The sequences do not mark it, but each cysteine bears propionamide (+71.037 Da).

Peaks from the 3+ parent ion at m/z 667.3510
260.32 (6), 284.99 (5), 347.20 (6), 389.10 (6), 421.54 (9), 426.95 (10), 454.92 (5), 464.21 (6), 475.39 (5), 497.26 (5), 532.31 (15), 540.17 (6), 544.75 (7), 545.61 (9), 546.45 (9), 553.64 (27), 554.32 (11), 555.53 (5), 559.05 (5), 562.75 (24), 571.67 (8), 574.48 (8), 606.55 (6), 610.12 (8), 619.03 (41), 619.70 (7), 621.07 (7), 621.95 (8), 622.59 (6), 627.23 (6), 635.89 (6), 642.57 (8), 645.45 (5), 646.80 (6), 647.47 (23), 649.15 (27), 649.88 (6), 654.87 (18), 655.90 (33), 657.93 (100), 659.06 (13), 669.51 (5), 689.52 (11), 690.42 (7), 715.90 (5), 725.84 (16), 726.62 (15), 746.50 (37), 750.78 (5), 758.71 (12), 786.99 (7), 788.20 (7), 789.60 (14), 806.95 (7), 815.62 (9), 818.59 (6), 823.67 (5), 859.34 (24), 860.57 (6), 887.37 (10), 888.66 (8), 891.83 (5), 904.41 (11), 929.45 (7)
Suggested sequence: QVKVDKDNTIIVDGQGDR (prob. 99%)
Modifications: none | Molecular formula: C83H142N26O31 | Theoretical neutral mass: 1999.0334 Da | Precursor error: -1.1 ppm | Share of listed intensity explained: 21% | Backbone bonds with an ion: 7 of 17 | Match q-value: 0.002 | Protein match: Chaperonin GroEL (groL, A0A4P9CBZ7) | Location: 320-337 | Taxon: Eubacterium maltosivorans | Precursor neutral mass: 1999.031 Da | Order taken from the database: Q1-V2, K3-I10, G16-R18
Assignments: 619.03 [b11-H2O++ or y17-H2O+++] | 746.50 [y7] | 859.34 [y8] | 647.47 [y6] | 532.31 [y5] | 887.37 [y16++] | 347.20 [y3] | 475.39 [y4]

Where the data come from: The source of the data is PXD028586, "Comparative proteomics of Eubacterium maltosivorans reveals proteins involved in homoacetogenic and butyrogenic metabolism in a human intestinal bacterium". Biological source: Eubacterium maltosivorans. The digesting enzyme was trypsin. Instrument: LTQ Orbitrap, CID. The fragment scans are low resolution (about ±0.5 m/z).